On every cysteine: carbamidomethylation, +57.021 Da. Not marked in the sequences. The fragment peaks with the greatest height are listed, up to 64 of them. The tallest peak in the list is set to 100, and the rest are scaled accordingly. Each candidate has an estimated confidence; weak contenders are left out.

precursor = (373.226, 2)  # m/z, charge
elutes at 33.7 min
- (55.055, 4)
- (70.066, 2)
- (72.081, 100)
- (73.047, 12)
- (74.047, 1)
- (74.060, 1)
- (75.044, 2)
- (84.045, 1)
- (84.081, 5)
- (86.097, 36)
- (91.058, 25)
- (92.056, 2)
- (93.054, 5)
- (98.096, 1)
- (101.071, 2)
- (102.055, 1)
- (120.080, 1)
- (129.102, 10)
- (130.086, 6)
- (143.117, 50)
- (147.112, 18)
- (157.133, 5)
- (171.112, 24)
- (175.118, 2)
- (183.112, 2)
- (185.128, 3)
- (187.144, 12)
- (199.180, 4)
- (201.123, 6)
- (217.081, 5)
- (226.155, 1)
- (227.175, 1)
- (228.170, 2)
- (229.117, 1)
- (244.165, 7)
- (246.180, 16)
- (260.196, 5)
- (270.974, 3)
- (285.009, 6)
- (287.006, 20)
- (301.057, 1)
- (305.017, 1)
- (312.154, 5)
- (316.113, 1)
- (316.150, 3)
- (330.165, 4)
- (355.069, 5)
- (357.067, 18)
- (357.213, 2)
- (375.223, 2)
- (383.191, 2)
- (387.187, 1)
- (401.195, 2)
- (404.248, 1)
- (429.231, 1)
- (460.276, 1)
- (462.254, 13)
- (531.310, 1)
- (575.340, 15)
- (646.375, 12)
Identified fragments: 147.112 y1 +K; 246.180 y2 +V; 375.223 y3 +E; 462.254 y4 +S; 575.340 y5 +I; 646.375 y6 +A; 171.112 b2 +VA; 129.102 y1-H2O; 130.086 y1-NH3; 228.170 y2-H2O; 357.213 y3-H2O; 143.117 a2; 157.133 internal AI-CO; 183.112 internal IS-H2O; 185.128 internal AI; 201.123 internal IS; 217.081 internal SE; 229.117 internal EV; 312.154 internal ISE-H2O; 316.150 internal SEV; 330.165 internal ISE; 429.231 internal ISEV; 72.081 Imm-V; 84.045 Imm-E-H2O; 84.081 Imm-K-NH3; 86.097 Imm-L/I; 102.055 Imm-E
Putative IDs:
1. VAISEVK (confidence 99%)
Mods: none
Calculated monoisotopic mass: 744.4382 Da
Bond coverage: 6 of 6
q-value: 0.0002
Source protein: RuvB-like protein 1 (RVB1, Q03940)
Position in protein: 2-8
Taxon: Saccharomyces cerevisiae
Neutral mass: 744.437 Da

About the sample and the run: Origin (species): Saccharomyces cerevisiae. Conditions of this sample: strain: S288c (ATCC 204508); material: tryptic digest of whole cells with spiked-in protein digests; spike-in mixture: sample 1. The proteins were cleaved with trypsin. Fragmentation by HCD; spectra measured on Q Exactive.